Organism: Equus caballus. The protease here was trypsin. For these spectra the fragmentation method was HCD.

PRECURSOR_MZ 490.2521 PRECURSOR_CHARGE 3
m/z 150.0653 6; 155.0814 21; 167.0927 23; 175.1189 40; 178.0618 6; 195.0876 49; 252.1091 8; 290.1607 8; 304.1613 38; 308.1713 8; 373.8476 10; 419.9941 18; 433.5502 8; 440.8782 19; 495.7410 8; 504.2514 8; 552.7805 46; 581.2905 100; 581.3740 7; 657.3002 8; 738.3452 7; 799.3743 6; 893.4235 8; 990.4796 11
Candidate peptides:
  LGHGPPPRHSEER [0.99]
Mods: none
Formula: C62H97N23O19
Intensity explained: 83%
Bond coverage: 7 of 12
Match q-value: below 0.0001
Source protein: Histidine-rich glycoprotein (hrg, A0A915VF08)
Position in protein: 413-425
Order not fixed by the main ion series: L1-G2, P6-R8, H9-E11
Interpreted peaks: 155.0814 int(GP), 167.0927 int(GH-CO), 175.1189 y1, 195.0876 int(GH), 252.1091 y4-NH3^2, 290.1607 b3-H2O, 304.1613 y2, 308.1713 b3, 433.5502 y11^3, 495.7410 y8-NH3^2, 504.2514 y8^2, 552.7805 y9^2, 581.2905 y10^2, 657.3002 y5, 893.4235 y7-NH3, 990.4796 y8-NH3